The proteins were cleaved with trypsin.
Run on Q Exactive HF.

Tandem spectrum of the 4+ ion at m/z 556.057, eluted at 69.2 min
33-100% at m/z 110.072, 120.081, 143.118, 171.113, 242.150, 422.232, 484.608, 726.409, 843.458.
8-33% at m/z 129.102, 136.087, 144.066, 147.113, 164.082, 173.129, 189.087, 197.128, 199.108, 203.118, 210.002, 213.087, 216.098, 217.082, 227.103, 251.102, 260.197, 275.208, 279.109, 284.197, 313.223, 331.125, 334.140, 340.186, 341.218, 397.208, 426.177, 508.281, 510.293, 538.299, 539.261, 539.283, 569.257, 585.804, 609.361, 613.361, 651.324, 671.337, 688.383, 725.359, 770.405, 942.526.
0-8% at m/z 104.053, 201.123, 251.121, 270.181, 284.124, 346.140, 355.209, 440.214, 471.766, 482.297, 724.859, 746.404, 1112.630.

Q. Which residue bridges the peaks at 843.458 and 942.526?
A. The separation is 99.068, consistent with valine (V) at residue mass 99.068.

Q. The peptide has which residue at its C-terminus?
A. K, lysine.

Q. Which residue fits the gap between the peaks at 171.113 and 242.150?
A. A residue mass of 71.037, that of alanine (A), matches the observed gap of 71.037.

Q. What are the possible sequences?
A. GLAVNTDVPEIGIVPGELGDKK
Chance of being right: 0.99

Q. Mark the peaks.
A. 147.11 (y1), 275.21 (y2), 746.40 (y7), 843.46 (y8), 422.23 (y8²⁺), 942.53 (y9), 471.77 (y9²⁺), 1112.63 (y11), 613.36 (y12²⁺), 726.41 (y14²⁺), 484.61 (y14³⁺), 171.11 (b2), 242.15 (b3), 341.22 (b4), 671.34 (b7), 770.41 (b8), 129.10 (y1-H2O), 538.30 (b6-H2O), 539.28 (b6-NH3), 143.12 (a2), 313.22 (a4), 189.09 (TD-CO internal), 197.13 (VP internal), 199.11 (PE-CO internal), 216.10 (NT internal), 217.08 (TD internal), 227.10 (PE internal), 270.18 (GIV internal), 284.12 (PGE internal), 284.20 (LAV internal), 331.13 (NTD internal), 340.19 (PEI internal), 397.21 (PEIG internal), 510.29 (PEIGI internal), 569.26 (PGELGD internal), 609.36 (PEIGIV internal)

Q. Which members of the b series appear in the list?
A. b2, b3, b4, b7 and b8.

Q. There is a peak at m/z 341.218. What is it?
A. Peak m/z 341.218 -> b4: the first 4 residues (GLAV), charge 1+.

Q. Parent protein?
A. Penicillin-binding protein 3 (pbpC, P42971), residues 169 to 190.